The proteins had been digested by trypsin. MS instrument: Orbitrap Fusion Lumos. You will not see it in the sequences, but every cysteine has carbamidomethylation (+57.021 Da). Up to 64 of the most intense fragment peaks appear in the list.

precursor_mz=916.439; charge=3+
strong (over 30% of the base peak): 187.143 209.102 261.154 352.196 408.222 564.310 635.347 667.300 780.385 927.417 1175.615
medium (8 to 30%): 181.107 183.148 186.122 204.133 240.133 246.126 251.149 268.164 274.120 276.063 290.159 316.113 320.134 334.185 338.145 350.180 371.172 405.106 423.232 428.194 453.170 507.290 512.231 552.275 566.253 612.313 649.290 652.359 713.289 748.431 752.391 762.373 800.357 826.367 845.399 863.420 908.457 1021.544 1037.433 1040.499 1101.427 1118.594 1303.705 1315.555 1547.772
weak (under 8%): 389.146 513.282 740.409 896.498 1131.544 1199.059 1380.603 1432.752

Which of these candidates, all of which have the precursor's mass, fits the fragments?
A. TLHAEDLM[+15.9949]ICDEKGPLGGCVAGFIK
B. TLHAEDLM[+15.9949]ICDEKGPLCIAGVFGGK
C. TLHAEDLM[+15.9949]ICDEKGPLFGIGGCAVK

B

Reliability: high
Fragment matches:
181.107 internal HA-CO
186.122 y2-H2O
187.143 a2
204.133 y2
209.102 internal HA
246.126 internal IC-CO
251.149 internal LH
261.154 y3
268.164 internal GPL
274.120 internal IC
276.063 internal CD
316.113 internal AED
320.134 internal HAE-H2O
334.185 b3-H2O
338.145 internal HAE
352.196 b3
371.172 internal PLC
389.146 internal ICD
405.106 internal CDE
408.222 y4
423.232 b4
428.194 internal GPLC
453.170 internal HAED
507.290 y5
552.275 b5
564.310 y6
612.313 internal PLCIAG
635.347 y7
649.290 b6-H2O
652.359 y13(2+)
667.300 b6
748.431 y8
752.391 a7
762.373 b7-H2O
780.385 b7
845.399 y16-H2O(2+)
863.420 b8-CH4SO
908.457 y9
927.417 b8
1021.544 y10
1040.499 b9
1118.594 y11
1175.615 y12
1303.705 y13
1315.555 b11
1380.603 b12-CH4SO
1432.752 y14
1547.772 y15